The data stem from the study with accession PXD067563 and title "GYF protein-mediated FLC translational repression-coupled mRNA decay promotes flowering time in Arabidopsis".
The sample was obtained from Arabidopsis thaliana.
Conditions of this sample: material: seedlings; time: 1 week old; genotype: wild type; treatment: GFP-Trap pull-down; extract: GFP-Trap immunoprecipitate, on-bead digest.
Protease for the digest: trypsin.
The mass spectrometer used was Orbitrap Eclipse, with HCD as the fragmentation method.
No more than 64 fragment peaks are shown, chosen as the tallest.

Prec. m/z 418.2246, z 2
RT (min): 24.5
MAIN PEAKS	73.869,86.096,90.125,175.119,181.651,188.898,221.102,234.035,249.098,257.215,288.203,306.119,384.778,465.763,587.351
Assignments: 175.12: y1 | 288.20: y2 | 587.35: y5 | 249.10: b2 | 306.12: b3 | 221.10: a2 | 86.10: L/I immonium
Best candidate: (pyro)-QHGIEIR 99%
Modified residues: cyclisation to pyroglutamate on the N-terminus | Elemental formula: C36H58N12O11 | Theoretical neutral mass: 834.4348 Da | Precursor mass error: -0.2 ppm | Cleavages seen: 4 of 6 | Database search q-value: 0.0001